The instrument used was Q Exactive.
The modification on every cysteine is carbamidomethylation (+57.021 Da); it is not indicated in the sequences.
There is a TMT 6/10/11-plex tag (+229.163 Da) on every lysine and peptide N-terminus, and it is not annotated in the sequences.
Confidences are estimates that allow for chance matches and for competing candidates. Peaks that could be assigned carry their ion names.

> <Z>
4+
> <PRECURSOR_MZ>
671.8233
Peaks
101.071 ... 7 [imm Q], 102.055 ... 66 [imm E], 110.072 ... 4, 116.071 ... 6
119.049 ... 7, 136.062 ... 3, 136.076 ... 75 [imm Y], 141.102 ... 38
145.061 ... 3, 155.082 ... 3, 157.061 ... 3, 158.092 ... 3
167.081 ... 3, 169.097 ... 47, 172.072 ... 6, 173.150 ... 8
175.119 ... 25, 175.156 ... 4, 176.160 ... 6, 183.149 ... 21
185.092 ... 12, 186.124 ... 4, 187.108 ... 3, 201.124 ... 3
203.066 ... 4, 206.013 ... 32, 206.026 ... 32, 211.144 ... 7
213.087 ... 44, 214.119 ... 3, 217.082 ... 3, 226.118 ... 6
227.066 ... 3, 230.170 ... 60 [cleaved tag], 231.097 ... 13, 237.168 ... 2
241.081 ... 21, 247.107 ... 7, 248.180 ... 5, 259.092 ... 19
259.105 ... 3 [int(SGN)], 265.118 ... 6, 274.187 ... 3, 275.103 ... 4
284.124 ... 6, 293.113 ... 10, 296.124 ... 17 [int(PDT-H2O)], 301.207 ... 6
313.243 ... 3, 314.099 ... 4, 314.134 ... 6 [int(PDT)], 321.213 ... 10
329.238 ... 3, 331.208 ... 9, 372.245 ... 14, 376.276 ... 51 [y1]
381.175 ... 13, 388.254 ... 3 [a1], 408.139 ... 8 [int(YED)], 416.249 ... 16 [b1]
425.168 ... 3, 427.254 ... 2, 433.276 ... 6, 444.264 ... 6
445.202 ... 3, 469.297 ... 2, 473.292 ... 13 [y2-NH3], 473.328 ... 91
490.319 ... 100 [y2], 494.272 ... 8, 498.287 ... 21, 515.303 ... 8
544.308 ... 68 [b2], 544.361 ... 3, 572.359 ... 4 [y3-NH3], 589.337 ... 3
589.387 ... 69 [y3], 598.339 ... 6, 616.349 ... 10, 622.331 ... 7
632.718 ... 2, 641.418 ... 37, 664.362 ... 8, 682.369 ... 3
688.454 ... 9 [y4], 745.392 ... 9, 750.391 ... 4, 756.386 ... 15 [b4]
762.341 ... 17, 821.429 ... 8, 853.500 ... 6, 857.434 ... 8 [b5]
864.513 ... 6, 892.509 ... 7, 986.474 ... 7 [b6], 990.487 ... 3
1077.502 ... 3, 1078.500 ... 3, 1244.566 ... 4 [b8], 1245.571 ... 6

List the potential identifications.
#1 WQPDTEEEYEDSSGNVVNK 0.99